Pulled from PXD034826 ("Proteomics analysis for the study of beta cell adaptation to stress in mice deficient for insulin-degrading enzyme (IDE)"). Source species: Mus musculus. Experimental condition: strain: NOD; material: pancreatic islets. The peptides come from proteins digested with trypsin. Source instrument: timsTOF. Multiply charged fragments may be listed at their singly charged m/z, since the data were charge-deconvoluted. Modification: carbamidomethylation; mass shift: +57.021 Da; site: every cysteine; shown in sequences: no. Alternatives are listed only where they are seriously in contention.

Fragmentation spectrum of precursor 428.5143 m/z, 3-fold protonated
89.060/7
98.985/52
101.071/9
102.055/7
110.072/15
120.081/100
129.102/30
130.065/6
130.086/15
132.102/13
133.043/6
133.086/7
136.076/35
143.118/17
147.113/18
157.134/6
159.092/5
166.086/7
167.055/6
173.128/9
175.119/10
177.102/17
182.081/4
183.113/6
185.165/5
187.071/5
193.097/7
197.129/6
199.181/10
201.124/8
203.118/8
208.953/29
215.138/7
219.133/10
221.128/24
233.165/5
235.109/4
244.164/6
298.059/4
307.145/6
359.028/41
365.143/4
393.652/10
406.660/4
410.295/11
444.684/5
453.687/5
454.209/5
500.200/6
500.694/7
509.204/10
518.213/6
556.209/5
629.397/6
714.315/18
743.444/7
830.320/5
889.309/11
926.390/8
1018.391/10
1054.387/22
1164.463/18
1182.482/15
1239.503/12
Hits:
  TFESLVDFCK plus a calcium ion in place of two protons (+37.947 Da), site not determined (prob. 0.90)
Species: Mus musculus
Peak identities:
  147.113 y1
  307.145 y2
  454.209 y3
  453.687 y7^2
  518.213 y8^2
  1182.482 y9
  830.320 b7
  129.102 y1-H2O
  130.086 y1-NH3
  444.684 y7-H2O^2
  1018.391 y8-NH3
  509.204 y8-H2O^2
  1164.463 y9-H2O
  221.128 a2
  102.055 immonium E
  120.081 immonium F
  133.043 immonium C(cam)